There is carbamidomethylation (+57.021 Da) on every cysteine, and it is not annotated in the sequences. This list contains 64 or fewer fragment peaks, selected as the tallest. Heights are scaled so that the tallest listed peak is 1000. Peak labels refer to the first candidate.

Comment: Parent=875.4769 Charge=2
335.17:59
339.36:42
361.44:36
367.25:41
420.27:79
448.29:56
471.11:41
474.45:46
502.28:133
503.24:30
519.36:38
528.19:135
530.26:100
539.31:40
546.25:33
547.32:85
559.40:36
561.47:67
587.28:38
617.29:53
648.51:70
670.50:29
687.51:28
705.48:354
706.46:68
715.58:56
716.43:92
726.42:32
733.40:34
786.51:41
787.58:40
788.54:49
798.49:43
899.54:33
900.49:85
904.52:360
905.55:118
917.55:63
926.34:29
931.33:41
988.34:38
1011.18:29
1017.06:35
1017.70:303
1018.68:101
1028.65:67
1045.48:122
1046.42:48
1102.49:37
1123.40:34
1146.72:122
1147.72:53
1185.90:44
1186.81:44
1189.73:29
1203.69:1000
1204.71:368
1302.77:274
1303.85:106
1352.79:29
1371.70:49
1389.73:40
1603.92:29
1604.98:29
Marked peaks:
mz,ion
361.44,y3 +TIK
474.45,y4 +L
561.47,y5 +S
648.51,y6 +S
705.48,y7 +G
904.52,y9 +AQ
1017.70,y10 +L
1146.72,y11 +E
1203.69,y12 +G
1302.77,y13 +V
335.17,b3 +YGN
448.29,b4 +L
547.32,b5 +V
733.40,b7 +GE
917.55,b9 +LA
1045.48,b10 +Q
1102.49,b11 +G
1189.73,b12 +S
1389.73,b14 +SL
1603.92,b16 +TI
687.51,y7-H2O
530.26,b5-NH3
587.28,b6-NH3
716.43,b7-NH3
899.54,b9-H2O
900.49,b9-NH3
1028.65,b10-NH3
1371.70,b14-H2O
420.27,a4
519.36,a5
706.46,y7 iso1
905.55,y9 iso1
1018.68,y10 iso1
1046.42,b10 iso1
1147.72,y11 iso1
1204.71,y12 iso1
1303.85,y13 iso1
1604.98,b16 iso1
Top hit: YGNLVGELAQGSSLTIK (very strong, 99%)
Molecular formula: C77H128N20O26
Calculated mass: 1748.9309 Da
Precursor mass error: +4.8 ppm
Matched intensity: 80%
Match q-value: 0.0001
Protein: FecR protein domain-containing protein (B9G79_07185, A0A1Z3N7B9)
Measured neutral mass: 1748.939 Da
Residues whose order the peaks leave open: Y1-N3, T15-I16

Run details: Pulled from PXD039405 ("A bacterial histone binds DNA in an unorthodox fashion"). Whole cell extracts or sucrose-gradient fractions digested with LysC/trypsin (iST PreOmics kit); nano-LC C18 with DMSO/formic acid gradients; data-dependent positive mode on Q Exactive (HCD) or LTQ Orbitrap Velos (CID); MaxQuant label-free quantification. Sample details: organism: Bdellovibrio bacteriovorus; material: cells; extract: sucrose gradient top fraction (soluble cytosolic proteins); method: LTQ Orbitrap Velos, CID, 120 min stepped gradient. Proteolysis: trypsin. Ion dissociation was performed by CID. Fragment masses are of low resolution, good to about 0.5 m/z.